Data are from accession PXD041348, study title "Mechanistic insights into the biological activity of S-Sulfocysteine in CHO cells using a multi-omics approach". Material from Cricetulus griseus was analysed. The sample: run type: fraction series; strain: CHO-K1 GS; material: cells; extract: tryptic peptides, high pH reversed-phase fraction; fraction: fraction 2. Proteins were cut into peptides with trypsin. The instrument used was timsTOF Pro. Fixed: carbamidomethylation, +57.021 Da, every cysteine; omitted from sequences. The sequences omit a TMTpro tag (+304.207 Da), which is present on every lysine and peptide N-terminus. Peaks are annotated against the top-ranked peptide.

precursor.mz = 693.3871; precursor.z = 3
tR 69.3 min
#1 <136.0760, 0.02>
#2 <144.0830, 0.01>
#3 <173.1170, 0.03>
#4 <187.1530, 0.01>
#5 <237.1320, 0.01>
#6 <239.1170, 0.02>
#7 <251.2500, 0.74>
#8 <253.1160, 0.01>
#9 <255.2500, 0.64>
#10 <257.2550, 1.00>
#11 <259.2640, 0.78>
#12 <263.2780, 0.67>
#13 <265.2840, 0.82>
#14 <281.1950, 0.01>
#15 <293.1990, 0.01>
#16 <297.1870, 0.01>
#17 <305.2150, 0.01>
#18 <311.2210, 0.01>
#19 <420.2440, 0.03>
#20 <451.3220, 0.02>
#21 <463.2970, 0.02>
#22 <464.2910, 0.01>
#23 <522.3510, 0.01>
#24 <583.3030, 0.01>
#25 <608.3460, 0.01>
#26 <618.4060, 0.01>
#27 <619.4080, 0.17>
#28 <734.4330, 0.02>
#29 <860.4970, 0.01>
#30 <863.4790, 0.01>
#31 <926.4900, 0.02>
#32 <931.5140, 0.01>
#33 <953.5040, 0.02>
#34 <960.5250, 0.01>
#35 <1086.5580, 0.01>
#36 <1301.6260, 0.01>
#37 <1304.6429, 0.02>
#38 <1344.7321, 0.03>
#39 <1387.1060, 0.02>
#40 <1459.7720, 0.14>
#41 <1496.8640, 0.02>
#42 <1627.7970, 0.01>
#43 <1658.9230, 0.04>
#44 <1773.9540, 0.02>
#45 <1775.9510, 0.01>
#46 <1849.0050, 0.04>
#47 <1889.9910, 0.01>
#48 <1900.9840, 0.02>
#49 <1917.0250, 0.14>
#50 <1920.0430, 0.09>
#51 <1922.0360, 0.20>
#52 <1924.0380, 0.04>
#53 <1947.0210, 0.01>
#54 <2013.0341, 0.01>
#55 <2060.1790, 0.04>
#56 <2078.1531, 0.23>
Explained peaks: 2078.1531 (precursor), 619.4080 (y_3), 1459.7720 (b_7), 1658.9230 (y_9), 1344.7321 (b_6), 420.2440 (b_1), 734.4330 (y_4), 136.0760 (immonium Y), 451.3220 (y_1), 863.4790 (y_5), 522.3510 (y_2), 305.2150 (intact tag), 608.3460 (b_5++), 583.3030 (b_2)
Call: DYKAEEDPAK
How sure: 90%
Intensity explained: 12% | Backbone bonds with an ion: 7 of 9 | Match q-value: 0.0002 | Precursor neutral mass: 2077.139 Da | Residues whose order the peaks leave open: K3-E5